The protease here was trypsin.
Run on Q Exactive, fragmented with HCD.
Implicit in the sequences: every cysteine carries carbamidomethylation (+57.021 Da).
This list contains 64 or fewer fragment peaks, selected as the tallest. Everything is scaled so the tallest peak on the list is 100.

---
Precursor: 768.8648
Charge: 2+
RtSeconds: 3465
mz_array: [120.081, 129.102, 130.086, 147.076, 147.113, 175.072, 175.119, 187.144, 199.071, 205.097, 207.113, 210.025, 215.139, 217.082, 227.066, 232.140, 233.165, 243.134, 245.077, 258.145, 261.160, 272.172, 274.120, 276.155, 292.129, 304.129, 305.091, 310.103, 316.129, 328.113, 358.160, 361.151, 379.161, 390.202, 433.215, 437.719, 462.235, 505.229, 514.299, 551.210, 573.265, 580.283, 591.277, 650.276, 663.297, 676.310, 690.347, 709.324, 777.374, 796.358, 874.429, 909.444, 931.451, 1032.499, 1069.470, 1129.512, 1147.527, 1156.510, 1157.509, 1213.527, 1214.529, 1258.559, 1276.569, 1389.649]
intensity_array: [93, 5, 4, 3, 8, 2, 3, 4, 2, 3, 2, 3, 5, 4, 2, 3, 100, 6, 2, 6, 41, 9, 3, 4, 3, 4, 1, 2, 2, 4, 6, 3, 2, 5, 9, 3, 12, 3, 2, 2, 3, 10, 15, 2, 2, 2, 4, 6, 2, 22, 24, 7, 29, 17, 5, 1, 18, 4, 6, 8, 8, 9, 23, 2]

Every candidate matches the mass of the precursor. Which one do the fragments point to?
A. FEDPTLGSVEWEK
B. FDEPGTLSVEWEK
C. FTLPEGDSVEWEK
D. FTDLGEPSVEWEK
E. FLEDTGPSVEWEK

Best fit: E

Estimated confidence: 0.99
Peak identities: 147.11 y1+, 276.16 y2+, 462.24 y3+, 591.28 y4+, 690.35 y5+, 777.37 y6+, 874.43 y7+, 437.72 y7++, 931.45 y8+, 1032.50 y9+, 1147.53 y10+, 1276.57 y11+, 1389.65 y12+, 261.16 b2+, 390.20 b3+, 505.23 b4+, 663.30 b6+, 129.10 y1-H2O+, 130.09 y1-NH3+, 258.15 y2-H2O+, 573.27 y4-H2O+, 1129.51 y10-H2O+, 1258.56 y11-H2O+, 233.17 a2+, 199.07 internal-DT-H2O, 215.14 internal-LE-CO, 217.08 internal-DT, 227.07 internal-ED-H2O, 243.13 internal-LE, 245.08 internal-ED, 316.13 internal-EW, 358.16 internal-LED, 120.08 F immonium
Likely interfering peptide: SSFGSCLSEFSNGR [z=2] - 175.07 b2+, 175.12 y1+, 232.14 y2+, 379.16 b4+, 433.22 y4+, 580.28 y5+, 709.32 y6+, 796.36 y7+, 909.44 y8+, 1069.47 y9+, 1156.51 y10+, 1213.53 y11+